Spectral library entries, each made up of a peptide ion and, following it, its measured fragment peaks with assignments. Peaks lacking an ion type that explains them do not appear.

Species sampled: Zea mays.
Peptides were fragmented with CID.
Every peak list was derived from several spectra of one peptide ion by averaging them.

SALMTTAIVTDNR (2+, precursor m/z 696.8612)
272.1541	19 b3
289.1576	12 y2
403.1950	7 b4
486.2308	8 b5-H2O
504.2410	6 b5
505.2288	19 y4
604.2940	45 y5
717.3777	61 y6
788.4154	60 y7
889.4621	73 y8
990.5064	100 y9
1121.5485	32 y10
ID confidence: very high

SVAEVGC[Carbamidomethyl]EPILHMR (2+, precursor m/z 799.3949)
258.1377	15 b3
359.1841	11 a4
369.1701	14 b4-H2O
387.1811	51 b4
443.2110	31 y3
458.2549	12 a5
468.2360	8 b5-H2O
486.2474	21 b5
525.2563	9 b6-H2O
556.2940	23 y4
556.7641	14 y9 2+
606.2944	30 y10 2+
670.8141	30 y11 2+
706.3340	47 y12 2+
766.4278	85 y6
790.3759	15 p-H2O 2+
832.3369	12 b8
895.4729	21 y7
1042.4731	5 b10
1055.4934	26 y8
1112.5186	100 y9
1211.5857	22 y10
1340.6230	9 y11
1411.6602	9 y12
ID confidence: very high

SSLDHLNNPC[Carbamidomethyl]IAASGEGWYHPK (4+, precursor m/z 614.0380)
371.1732	21 PC[Carbamidomethyl]I internal
381.2135	30 y3
489.7310	23 b9 2+
530.7321	32 y9 2+
544.2787	34 y4
601.7790	22 y11 2+
653.3156	17 b6
730.3675	18 y5
738.3398	44 y13 2+
767.3489	46 b7
787.3716	100 y6
864.3656	24 b8-NH3
881.3972	51 b8
973.4392	34 y8
1060.4794	33 y9
1131.4851	25 y10
ID confidence: very high

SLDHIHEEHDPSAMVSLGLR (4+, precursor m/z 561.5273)
345.2179	23 y3
425.2073	4 a4
453.2013	7 b4
458.2999	23 y4
528.3113	5 y5-NH3
545.3311	100 y5
566.2835	11 b5
598.2484	6 b10-H2O 2+
607.2557	39 b10 2+
644.3992	40 y6
655.7807	7 b11 2+
690.2925	27 b12-H2O 2+
699.2971	29 b12 2+
703.3457	7 b6
725.8094	32 b13-H2O 2+
734.8152	46 b13 2+
775.4395	10 y7
800.3353	14 b14 2+
832.3840	7 b7
846.4762	5 y8
884.3806	7 b16-H2O 2+
961.4220	6 b8
1213.5084	9 b10
ID confidence: very high

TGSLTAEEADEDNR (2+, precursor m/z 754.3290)
228.0933	7 b3-H2O
341.1740	24 b4-H2O
359.1886	16 b4
432.2356	6 a5
442.2222	30 b5-H2O
460.2310	24 b5
513.2588	28 b6-H2O
531.2699	17 b6
533.2225	11 y4
575.2244	10 y10 2+
631.7700	8 y11 2+
642.2957	17 b7-H2O
648.2491	38 y5
660.3117	24 b7
675.2842	12 y12 2+
703.7940	5 y13 2+
719.2869	66 y6
745.3140	40 p-H2O 2+
771.3394	12 b8-H2O
789.3506	13 b8
848.3265	78 y7
860.3912	13 b9
977.3643	95 y8
1048.4022	100 y9
1131.4373	9 y10-H2O
1149.4502	85 y10
1262.5341	9 y11
ID confidence: very high